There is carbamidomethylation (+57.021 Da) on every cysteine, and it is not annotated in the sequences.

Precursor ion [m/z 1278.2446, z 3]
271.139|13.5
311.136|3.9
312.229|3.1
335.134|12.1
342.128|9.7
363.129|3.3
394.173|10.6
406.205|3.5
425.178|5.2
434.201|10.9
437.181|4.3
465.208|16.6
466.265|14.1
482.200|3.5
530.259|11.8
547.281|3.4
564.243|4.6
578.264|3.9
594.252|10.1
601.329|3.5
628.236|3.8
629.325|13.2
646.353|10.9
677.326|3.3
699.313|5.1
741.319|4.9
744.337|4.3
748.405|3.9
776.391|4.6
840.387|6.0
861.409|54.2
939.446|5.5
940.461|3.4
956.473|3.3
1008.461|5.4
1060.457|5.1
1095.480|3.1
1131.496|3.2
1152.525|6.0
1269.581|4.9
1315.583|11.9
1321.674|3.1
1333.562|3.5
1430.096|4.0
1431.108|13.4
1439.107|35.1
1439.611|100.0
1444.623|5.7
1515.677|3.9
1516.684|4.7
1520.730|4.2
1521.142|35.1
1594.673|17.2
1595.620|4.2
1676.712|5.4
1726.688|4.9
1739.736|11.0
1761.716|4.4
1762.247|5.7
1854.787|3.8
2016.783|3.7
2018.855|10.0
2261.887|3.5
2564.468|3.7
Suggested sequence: LVVGNYFYPDEFQAATYDSHAEYGSFPGLEACSK (prob. 90%)
Calculated monoisotopic mass: 3831.7039 Da
Intensity explained: 65%
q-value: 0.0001
Protein match: GP-PDE domain-containing protein (TRIADDRAFT_56748, B3RWH2)
Residues: 223-256
Precursor neutral mass: 3831.712 Da
Order taken from the database: L1-V3, G4-Y6, F7-Y8, P9-A14, A15-Y17, S19-H20, G24-S25, P27-L29, C32-K34
Explained peaks: 271.139 internal VGN; 312.229 b3; 335.134 internal GNY; 342.128 internal PDE; 394.173 y3; 425.178 internal NYF; 434.201 internal VGNY; 465.208 y4; 466.265 b5-NH3; 482.200 internal GNYF; 594.252 y5; 629.325 b6-NH3; 646.353 b6; 776.391 b7-NH3; 861.409 y8; 939.446 b8-NH3; 956.473 b8; 1008.461 y9; 1095.480 y20++; 1152.525 y11; 1315.583 y12; 1430.096 y26-H2O++; 1439.107 y26++; 1439.611 y26++ isotope; 1444.623 y13; 1515.677 y14; 1516.684 y14 isotope; 1739.736 y16; 1854.787 y17

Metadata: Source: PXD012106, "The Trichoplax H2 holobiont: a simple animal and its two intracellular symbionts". The origin of the sample is Trichoplax sp. H2. Recorded for this sample: material: whole animals. The protein sample was treated with trypsin for digestion. Recorded with HCD fragmentation (instrument: Q Exactive).